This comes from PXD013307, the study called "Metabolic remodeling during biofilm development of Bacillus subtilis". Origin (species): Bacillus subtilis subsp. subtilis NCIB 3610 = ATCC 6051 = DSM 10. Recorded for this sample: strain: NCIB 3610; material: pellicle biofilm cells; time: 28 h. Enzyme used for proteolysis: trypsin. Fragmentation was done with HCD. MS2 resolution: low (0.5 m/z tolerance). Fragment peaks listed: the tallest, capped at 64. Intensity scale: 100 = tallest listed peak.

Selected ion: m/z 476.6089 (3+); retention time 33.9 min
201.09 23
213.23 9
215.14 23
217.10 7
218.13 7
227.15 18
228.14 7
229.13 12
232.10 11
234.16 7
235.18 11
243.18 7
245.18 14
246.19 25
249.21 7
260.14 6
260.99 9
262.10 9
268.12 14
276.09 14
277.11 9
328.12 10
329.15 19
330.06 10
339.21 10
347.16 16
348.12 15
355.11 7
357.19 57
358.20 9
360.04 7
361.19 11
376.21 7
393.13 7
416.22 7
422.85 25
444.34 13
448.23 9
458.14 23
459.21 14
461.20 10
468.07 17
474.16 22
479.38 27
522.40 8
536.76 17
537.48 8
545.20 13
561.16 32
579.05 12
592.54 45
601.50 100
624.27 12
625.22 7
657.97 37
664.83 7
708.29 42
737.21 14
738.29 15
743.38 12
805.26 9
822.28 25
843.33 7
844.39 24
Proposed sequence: LIEDITK[Butyryl]EQLR - 55%
Matched peaks: y3 at 416.22 | y4 at 545.20 | y5 at 743.38 | y6 at 844.39 | y6^2 at 422.85 | y7^2 at 479.38 | y8^2 at 536.76 | y9^2 at 601.50 | y10^2 at 657.97 | b2 at 227.15 | y9-H2O^2 at 592.54